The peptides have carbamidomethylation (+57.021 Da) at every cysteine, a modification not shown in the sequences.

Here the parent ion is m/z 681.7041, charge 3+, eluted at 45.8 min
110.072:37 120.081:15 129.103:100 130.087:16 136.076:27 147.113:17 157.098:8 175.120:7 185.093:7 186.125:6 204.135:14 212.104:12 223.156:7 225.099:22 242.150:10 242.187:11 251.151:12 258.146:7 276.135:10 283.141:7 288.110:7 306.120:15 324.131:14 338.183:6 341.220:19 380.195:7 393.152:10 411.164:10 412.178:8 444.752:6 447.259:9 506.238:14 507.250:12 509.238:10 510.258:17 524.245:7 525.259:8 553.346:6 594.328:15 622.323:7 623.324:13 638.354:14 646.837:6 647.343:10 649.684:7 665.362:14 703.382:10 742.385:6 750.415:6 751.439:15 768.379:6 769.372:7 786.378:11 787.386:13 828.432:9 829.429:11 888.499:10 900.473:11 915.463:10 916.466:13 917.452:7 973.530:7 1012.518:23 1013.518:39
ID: PPNAELKYELHLKSFEK (99%)
Calculated mass: 2042.0837 Da | Precursor mass error: +3.3 ppm | Source protein: Peptidyl-prolyl cis-trans isomerase FKBP4 (FKBP4, Q02790) | Precursor neutral mass: 2042.090 Da | Order not shown by the fragments: P2-A4, Y8-L10, S14-E16
Ions assigned: 110.072 = imm(H), 120.081 = imm(F), 129.103 = y(1)-H2O, 130.087 = y(1)-NH3, 136.076 = imm(Y), 147.113 = y(1), 258.146 = y(2)-H2O, 283.141 = PNA internal, 380.195 = b(4), 444.752 = y(7)^2, 509.238 = b(5), 510.258 = y(4), 622.323 = b(6), 638.354 = y(5), 646.837 = b(11)^2, 647.343 = y(10)^2, 703.382 = b(12)^2, 750.415 = b(7), 751.439 = y(6), 888.499 = y(7), 973.530 = y(16)^2
Probable co-eluting peptide: GEHSIVYLKPSYAFGSVGK, charge 3, m/z 680.36; its peaks: 204.135 = y(2), 324.131 = b(3), 411.164 = b(4), 447.259 = y(5), 594.328 = y(6), 665.362 = y(7), 786.378 = b(7), 828.432 = y(8), 915.463 = y(9), 1012.518 = y(10)

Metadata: The analysed material came from Homo sapiens. Fragmentation mode: HCD.